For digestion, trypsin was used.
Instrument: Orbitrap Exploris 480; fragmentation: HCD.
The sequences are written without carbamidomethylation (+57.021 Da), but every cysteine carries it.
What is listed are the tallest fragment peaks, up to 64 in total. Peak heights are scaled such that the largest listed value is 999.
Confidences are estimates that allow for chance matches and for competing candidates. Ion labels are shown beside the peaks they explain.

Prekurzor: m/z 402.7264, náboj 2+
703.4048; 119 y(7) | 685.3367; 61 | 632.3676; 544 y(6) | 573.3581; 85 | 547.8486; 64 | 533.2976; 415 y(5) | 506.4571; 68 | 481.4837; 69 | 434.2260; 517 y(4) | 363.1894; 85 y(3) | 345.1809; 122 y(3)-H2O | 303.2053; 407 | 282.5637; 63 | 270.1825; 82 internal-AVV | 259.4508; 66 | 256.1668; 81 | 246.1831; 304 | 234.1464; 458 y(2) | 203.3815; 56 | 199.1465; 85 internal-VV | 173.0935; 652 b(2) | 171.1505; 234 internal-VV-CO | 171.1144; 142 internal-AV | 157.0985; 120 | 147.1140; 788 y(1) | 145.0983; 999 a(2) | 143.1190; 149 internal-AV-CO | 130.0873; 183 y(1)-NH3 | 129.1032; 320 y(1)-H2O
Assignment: TAVVAESK
P(correct): 0.99
Modified residues: none
Monoisotopic mass: 803.4389 Da
Explained intensity: 80%
Cleavages seen: 7 of 7
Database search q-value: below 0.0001
Precursor neutral mass: 803.438 Da
Stretches of unproven order: none